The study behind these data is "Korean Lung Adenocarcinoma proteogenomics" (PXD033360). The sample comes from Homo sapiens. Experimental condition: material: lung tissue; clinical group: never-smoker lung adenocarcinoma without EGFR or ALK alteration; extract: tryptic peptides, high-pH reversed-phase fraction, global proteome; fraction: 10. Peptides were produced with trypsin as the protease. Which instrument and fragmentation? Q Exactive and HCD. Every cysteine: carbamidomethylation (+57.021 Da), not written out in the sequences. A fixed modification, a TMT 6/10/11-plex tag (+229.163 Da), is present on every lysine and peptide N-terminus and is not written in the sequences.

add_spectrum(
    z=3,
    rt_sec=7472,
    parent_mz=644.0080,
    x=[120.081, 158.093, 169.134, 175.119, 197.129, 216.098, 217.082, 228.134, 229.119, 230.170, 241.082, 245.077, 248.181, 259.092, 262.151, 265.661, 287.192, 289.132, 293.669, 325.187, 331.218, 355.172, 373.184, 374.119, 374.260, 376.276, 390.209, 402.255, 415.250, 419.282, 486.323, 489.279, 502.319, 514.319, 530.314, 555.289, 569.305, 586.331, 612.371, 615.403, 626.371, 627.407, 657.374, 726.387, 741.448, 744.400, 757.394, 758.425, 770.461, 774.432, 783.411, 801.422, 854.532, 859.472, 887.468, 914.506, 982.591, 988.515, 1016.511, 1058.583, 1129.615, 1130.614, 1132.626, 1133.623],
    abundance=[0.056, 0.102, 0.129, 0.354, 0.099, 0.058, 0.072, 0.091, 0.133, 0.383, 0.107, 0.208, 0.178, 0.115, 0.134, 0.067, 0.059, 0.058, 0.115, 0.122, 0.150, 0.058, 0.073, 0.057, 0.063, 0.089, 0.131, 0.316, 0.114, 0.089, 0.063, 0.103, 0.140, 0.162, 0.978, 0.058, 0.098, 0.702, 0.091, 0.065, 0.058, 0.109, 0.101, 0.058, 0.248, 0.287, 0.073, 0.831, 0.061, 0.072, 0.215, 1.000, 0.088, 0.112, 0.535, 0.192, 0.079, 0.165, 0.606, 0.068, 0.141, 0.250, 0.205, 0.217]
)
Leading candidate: TAQLDEELGGTPVQSR
Chance of being right: 99%
Alternatives: n/a
Modifications: only the fixed ones | Chemical formula: C78[13C]4H137N22[15N]O30 | Theoretical neutral mass: 1929.0006 Da | Precursor mass error: +0.8 ppm | Explained intensity: 76% | Bonds covered: 13 of 15 | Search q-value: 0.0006 | Protein match: Gelsolin (GSN, P06396) | Residues: 510-525 | Protein's organism: Homo sapiens | Observed mass: 1929.002 Da | Peptide ends: one end was not made by the enzyme | Residues the ladder does not order: L4-D5, G10-T11
Peaks accounted for: y1-NH3 158.093; PV-CO internal 169.134; y1 175.119; PV internal 197.129; QS internal 216.098; DE-CO internal 217.082; VQ internal 228.134; LD internal 229.119; intact tag 230.170; EE-H2O internal 241.082; DE internal 245.077; EE internal 259.092; y2 262.151; y5++ 293.669; PVQ internal 325.187; b1 331.218; y3-NH3 373.184; DEE internal 374.119; a2 374.260; y3 390.209; b2 402.255; y4 489.279; a3 502.319; b3 530.314; y5-NH3 569.305; y5 586.331; b4-NH3 626.371; y7-H2O 726.387; y7 744.400; b5 758.425; y8-H2O 783.411; y8 801.422; a6 859.472; b6 887.468; y9 914.506; a7 988.515; b7 1016.511